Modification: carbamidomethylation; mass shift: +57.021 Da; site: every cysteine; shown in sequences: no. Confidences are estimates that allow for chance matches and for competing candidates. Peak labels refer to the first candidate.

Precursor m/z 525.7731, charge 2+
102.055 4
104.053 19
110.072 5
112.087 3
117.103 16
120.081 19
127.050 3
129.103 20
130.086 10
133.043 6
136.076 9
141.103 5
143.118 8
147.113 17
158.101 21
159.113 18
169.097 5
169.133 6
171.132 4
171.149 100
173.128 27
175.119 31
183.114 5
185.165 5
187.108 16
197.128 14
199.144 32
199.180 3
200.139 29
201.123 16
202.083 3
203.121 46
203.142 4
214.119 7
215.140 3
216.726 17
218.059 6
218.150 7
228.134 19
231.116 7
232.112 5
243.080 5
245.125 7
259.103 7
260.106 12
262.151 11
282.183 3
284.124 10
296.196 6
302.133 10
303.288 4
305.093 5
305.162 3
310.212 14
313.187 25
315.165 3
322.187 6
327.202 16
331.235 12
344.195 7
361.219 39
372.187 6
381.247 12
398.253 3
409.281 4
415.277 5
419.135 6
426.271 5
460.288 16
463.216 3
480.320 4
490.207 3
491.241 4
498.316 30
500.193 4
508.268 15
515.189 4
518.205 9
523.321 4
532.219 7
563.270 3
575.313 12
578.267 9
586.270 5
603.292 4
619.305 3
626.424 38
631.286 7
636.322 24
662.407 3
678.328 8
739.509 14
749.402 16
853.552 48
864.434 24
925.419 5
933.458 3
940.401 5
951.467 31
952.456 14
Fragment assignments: imm(R-NH3) = 112.087 | imm(F) = 120.081 | a2 = 159.113 | b2-H2O = 169.097 | y1 = 175.119 | b2 = 187.108 | b3-H2O = 284.124 | b3 = 302.133 | y2-NH3 = 305.162 | y2 = 322.187 | y3-NH3 = 491.241 | y3 = 508.268 | y4-NH3 = 619.305 | y4 = 636.322 | y5 = 749.402 | y6 = 864.434 | y7-H2O = 933.458 | y7 = 951.467
Peptide call: VSDIQWFR [near certain]
PTMs: none; Bond coverage: 7 of 7; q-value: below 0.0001; Protein match: Phosphomevalonate kinase (PMVK, Q15126); Protein positions: 112-119; Stretches of unproven order: none
Looks chimeric with: VVNIVPVIAK [z=2] - y1 = 147.113 | b2 = 199.144 | y2 = 218.150 | b3 = 313.187 | y3 = 331.235 | b4 = 426.271 | y6 = 626.424 | y7 = 739.509 | y8 = 853.552

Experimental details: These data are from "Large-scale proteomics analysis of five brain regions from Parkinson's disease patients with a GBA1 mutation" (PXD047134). The sample under study is from Homo sapiens. The protease here was trypsin. Mass spectrometer: Q Exactive HF. Fragmentation method: HCD.